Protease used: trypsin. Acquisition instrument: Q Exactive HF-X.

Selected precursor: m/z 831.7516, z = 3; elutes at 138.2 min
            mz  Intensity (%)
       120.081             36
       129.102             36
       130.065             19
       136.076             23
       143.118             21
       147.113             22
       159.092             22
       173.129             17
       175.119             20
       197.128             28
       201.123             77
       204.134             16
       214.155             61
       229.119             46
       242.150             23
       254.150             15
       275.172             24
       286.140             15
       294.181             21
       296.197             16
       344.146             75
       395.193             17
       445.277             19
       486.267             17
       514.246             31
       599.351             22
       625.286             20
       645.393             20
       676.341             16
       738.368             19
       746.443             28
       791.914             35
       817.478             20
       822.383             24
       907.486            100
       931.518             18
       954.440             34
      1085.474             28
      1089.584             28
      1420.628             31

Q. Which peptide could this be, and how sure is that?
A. DLDLGIQM(ox)SWTQGTNATSLGLAGK (99%)

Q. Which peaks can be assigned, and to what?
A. 147.113 -> y1, 204.134 -> y2, 275.172 -> y3, 445.277 -> y5, 645.393 -> y7, 746.443 -> y8, 817.478 -> y9, 931.518 -> y10, 1089.584 -> y12, 229.119 -> b2, 344.146 -> b3, 514.246 -> b5, 129.102 -> y1-H2O, 738.368 -> b7-NH3, 201.123 -> a2, 214.155 -> internal IQ-CO, 242.150 -> internal IQ, 286.140 -> internal DLG, 159.092 -> Imm-W

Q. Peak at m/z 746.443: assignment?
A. Identity of m/z 746.443: y8 - the last 8 residues (TSLGLAGK), charge 1+.

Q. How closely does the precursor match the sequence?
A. Using the theoretical m/z of 831.7478, one obtains an error of +4.5 ppm.

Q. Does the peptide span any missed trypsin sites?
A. No missed cleavages.

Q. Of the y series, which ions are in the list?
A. y1, y2, y3, y5, y7, y8, y9, y10 and y12.